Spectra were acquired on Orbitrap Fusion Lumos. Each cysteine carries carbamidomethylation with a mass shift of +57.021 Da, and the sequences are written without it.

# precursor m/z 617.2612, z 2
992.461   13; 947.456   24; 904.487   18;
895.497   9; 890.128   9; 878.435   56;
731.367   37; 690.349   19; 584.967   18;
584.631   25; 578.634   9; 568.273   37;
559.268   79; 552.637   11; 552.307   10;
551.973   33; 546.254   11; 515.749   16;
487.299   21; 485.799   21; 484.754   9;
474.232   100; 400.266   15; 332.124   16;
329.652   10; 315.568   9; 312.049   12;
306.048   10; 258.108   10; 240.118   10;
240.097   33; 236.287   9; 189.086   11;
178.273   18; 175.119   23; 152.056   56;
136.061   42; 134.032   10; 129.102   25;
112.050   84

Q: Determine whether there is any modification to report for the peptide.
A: Yes, namely phosphorylation on S3.

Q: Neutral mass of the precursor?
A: In daltons, 1232.508, from (m/z − 1.00728) × 2.

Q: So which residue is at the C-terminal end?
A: Arginine, R.

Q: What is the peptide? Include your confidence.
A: STS[Phospho]FDESPKR
Certainty: very high, 98%

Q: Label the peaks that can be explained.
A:
ion	m/z
y1	175.119
b2	189.086
b3-H3PO4	258.108
y3	400.266
y8-H3PO4++	474.232
y4	487.299
precursor-H3PO4++	568.273
y6	731.367
y7	878.435
y8-H3PO4	947.456

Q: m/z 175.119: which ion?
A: The annotation at m/z 175.119 is y1, which stands for the last residue (R), charge 1+.

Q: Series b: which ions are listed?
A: b2.